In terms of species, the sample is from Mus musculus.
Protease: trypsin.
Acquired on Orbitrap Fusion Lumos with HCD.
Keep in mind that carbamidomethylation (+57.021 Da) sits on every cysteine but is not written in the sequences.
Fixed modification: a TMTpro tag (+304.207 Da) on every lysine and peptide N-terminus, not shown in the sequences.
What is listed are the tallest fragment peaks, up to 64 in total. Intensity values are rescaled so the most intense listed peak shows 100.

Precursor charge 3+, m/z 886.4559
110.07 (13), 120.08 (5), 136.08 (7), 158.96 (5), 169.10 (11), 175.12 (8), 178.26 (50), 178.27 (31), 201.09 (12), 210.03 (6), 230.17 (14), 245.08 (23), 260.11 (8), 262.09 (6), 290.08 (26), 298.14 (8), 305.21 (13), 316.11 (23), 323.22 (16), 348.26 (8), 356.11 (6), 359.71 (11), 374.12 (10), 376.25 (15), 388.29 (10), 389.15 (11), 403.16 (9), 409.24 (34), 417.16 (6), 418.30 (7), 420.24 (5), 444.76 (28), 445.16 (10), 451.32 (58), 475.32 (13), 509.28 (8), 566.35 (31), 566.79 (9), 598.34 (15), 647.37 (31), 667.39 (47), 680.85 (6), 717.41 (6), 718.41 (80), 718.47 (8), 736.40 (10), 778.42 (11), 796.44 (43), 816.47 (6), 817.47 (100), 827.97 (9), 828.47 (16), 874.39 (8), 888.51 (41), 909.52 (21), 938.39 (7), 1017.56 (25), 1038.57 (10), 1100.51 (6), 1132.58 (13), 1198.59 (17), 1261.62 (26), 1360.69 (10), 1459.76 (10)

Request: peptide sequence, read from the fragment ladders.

The precursor ion (m/z 886.4559, charge 3+) has a neutral mass of 2656.346 Da.

For the y series, read from the C-terminus and start from water plus a proton (19.018):
y1 451.32: +432.30 = K(+304.21)
y2 566.35: +115.03 = D
y3 667.39: +101.04 = T
y4 796.44: +129.05 = E
y5 909.52: +113.08 = L/I
y6 1038.57: +129.05 = E
y7 1198.59: +160.02 = C(+57.02)
From the final y ion to the whole peptide (MH+): 1458.76 = residues not identified by this step

b ladder (N-terminus first), start = proton (1.007):
b1 376.25: +375.24 = A with the terminal +304.21
b2 475.32: +99.07 = V
b4 647.37: +172.05 = perhaps D + G (order unknown)
b5 718.41: +71.04 = A
b6 817.47: +99.06 = V
b7 888.51: +71.04 = A
b8 1017.56: +129.05 = E
b9 1132.58: +115.02 = D
b10 1261.62: +129.04 = E
b11 1360.69: +99.07 = V
b12 1459.76: +99.07 = V

These steps get as far as AV<gap 172.05>AVAEDEVVCELETDK, leaving the gaps open. L is written for L/I.

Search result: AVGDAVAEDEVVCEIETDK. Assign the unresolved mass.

172.05 Da is GD, whose residues add up to 172.048.
The whole peptide comes to 2656.340 Da, against 2656.346 measured.

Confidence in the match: 99%
Peak annotations: y1 +K 451.32, y2 +D 566.35, y3 +T 667.39, y4 +E 796.44, y5 +I 909.52, y6 +E 1038.57, y7 +C 1198.59, b1 +A 376.25, b2 +V 475.32, b4 +GD 647.37, b5 +A 718.41, b6 +V 817.47, b7 +A 888.51, b8 +E 1017.56, b9 +D 1132.58, b10 +E 1261.62, b11 +V 1360.69, b12 +V 1459.76, y4-H2O 778.42, a1 348.26, internal AE 201.09, internal ED 245.08, internal VC 260.11, internal CE-CO 262.09, internal CE 290.08, internal AED 316.11, internal EDE-H2O 356.11, internal EDE 374.12, internal VCE 389.15, internal CEI 403.16, internal AEDE 445.16, tag ion 305.21